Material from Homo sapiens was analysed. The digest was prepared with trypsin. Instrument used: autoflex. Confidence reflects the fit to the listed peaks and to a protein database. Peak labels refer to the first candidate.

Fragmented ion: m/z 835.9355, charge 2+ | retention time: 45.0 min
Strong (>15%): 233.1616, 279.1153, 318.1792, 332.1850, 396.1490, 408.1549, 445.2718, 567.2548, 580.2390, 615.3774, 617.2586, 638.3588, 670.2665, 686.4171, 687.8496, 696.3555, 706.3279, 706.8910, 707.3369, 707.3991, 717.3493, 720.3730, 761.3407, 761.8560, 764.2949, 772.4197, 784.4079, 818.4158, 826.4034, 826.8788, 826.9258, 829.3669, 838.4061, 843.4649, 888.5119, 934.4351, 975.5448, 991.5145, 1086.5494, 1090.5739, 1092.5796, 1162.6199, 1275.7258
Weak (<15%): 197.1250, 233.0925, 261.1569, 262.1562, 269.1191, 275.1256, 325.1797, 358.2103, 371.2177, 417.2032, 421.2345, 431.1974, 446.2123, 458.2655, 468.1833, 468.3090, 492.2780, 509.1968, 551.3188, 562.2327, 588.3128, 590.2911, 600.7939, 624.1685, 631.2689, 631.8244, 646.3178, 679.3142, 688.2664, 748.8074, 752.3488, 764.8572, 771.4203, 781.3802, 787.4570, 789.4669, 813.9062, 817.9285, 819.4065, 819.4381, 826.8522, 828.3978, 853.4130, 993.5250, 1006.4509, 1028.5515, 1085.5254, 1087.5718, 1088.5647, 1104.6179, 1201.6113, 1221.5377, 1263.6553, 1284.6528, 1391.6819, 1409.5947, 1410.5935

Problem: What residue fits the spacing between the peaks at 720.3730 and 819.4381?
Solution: The observed gap, 99.0651, agrees with the residue mass of valine (V), 99.0684.

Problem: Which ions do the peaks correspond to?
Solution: prec-H2O^2+ (826.9258) | y6 (720.3730) | y9 (991.5145) | b5 (567.2548) | b13^2+ (706.3279) | b7 (781.3802) | y7 (819.4381) | y4 (492.2780) | y10 (1104.6179) | b11^2+ (590.2911) | y5-H2O (588.3128) | y10-NH3 (1087.5718) | b4 (468.1833)

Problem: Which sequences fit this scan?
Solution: HDNTVITAVNNMTLK, probability 99%
Likely also present: FMETADSTTAAVLQGK (2+), giving b2 (279.1153) | b3 (408.1549) | b5 (580.2390) | y6 (615.3774) | y7 (686.4171) | y9 (888.5119) | y10 (975.5448) | y11 (1090.5739)